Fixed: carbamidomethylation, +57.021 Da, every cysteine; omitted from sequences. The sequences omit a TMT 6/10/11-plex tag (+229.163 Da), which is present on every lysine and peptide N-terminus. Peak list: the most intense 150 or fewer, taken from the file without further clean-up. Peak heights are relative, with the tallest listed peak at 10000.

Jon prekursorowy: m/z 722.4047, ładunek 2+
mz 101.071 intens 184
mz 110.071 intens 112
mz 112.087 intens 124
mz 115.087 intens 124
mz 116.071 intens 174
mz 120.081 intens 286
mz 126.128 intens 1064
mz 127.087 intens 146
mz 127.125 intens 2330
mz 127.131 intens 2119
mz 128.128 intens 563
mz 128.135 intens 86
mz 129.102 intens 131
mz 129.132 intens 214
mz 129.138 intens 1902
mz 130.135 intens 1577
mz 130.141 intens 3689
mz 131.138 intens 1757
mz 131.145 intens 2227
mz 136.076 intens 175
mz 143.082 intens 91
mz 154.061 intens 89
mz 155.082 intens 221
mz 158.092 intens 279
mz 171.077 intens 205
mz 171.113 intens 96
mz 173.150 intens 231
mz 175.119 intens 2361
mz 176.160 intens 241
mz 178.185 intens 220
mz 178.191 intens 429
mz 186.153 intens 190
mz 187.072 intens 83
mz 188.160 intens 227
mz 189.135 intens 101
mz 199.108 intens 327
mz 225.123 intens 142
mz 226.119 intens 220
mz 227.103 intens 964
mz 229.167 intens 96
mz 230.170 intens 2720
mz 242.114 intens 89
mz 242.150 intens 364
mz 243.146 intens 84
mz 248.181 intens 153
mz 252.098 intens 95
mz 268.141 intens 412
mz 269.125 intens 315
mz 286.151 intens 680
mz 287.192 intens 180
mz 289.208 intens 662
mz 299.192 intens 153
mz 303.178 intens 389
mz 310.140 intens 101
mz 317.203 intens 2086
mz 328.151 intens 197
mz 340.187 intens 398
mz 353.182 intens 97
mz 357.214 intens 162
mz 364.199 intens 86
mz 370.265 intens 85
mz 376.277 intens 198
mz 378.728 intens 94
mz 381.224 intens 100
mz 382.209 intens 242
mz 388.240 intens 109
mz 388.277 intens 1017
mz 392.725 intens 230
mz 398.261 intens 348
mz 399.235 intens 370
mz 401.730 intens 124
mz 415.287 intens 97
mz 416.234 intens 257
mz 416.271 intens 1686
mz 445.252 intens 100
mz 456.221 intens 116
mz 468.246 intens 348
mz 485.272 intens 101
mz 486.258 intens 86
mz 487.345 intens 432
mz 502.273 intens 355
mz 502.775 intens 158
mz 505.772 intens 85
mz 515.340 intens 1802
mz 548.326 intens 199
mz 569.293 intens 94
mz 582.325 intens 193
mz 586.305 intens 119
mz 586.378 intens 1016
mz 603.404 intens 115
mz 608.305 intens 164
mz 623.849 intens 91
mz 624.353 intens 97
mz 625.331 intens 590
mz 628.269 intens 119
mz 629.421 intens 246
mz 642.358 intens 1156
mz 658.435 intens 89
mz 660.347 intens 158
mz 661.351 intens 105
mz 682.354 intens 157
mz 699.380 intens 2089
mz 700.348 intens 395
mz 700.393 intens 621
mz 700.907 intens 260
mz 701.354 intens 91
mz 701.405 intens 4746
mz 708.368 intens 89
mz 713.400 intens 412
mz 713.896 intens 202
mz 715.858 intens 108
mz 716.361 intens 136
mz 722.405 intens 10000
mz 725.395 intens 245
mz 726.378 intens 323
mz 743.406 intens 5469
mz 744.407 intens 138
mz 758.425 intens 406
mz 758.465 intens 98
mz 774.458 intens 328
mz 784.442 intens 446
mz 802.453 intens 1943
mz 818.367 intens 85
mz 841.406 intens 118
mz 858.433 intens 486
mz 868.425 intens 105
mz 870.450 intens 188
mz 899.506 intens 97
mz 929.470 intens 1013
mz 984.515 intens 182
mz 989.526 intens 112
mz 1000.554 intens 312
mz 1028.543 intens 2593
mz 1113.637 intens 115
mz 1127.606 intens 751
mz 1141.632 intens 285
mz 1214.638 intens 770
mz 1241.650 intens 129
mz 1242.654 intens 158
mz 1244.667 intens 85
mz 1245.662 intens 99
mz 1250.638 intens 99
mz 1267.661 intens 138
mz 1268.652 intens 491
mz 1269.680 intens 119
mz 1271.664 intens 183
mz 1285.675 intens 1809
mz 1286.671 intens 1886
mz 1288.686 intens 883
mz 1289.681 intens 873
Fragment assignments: [(175.119, "y1+"), (303.178, "y2+"), (642.358, "y5+"), (743.406, "y6+"), (858.433, "y7+"), (929.470, "y8+"), (1127.606, "y10+"), (317.203, "b1+"), (416.271, "b2+"), (515.340, "b3+"), (586.378, "b4+"), (701.405, "b5+"), (802.453, "b6+"), (899.506, "b7+"), (1028.543, "b8+"), (1141.632, "b9+"), (1269.680, "b10+"), (158.092, "y1-NH3+"), (286.151, "y2-NH3+"), (399.235, "y3-NH3+"), (624.353, "y5-H2O+"), (625.331, "y5-NH3+"), (725.395, "y6-H2O+"), (726.378, "y6-NH3+"), (841.406, "y7-NH3+"), (505.772, "y9-H2O++"), (398.261, "b2-H2O+"), (784.442, "b6-H2O+"), (289.208, "a1+"), (388.277, "a2+"), (487.345, "a3+"), (774.458, "a6+"), (1000.554, "a8+"), (1113.637, "a9+"), (713.400, "precursor-H2O++"), (722.405, "precursor++"), (171.113, "VA internal"), (187.072, "AD internal"), (199.108, "TP internal"), (227.103, "PE internal"), (242.150, "LQ internal"), (310.140, "TPE-H2O internal"), (328.151, "TPE internal"), (340.187, "PEL internal"), (468.246, "PELQ internal"), (101.071, "immonium Q"), (112.087, "immonium R-NH3"), (230.170, "tag ion"), (126.128, "reporter ion"), (127.125, "reporter ion"), (127.131, "reporter ion"), (128.128, "reporter ion"), (128.135, "reporter ion"), (129.132, "reporter ion"), (129.138, "reporter ion"), (130.135, "reporter ion"), (130.141, "reporter ion"), (131.138, "reporter ion"), (131.145, "reporter ion"), (713.896, "precursor-H2O++ 13C"), (744.407, "y6+ 13C")]
What it could be: {"SVVADTPELQR": "almost certain, 99%"}
Mods: only the fixed ones
Molecular formula: C59[13C]4H107N16[15N]O21
Monoisotopic mass: 1442.7932 Da
Precursor error: +1.1 ppm
Matched intensity: 75%
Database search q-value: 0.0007
Precursor neutral mass: 1442.795 Da

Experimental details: The biological material was derived from Homo sapiens. Proteins were subjected to digestion with trypsin. Instrument used: Q Exactive. Fragmentation used: HCD.